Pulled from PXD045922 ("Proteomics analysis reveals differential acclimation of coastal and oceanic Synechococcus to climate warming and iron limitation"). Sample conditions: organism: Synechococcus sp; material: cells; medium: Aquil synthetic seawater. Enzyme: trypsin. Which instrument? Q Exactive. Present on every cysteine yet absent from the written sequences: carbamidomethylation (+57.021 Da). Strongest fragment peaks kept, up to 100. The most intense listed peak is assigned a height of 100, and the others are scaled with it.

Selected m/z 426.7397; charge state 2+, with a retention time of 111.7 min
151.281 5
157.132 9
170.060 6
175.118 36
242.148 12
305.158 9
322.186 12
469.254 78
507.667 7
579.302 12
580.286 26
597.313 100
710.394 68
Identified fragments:
mz,ion
175.118,y1
322.186,y2
469.254,y3
597.313,y4
710.394,y5
305.158,y2-17
579.302,y4-18
580.286,y4-17
242.148,int(IQ)
Match: AAIQFFR
Confidence: firm
Competing matches: nothing close
Monoisotopic mass: 851.4654 Da | Matched intensity: 93% | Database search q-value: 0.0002 | Measured neutral mass: 851.465 Da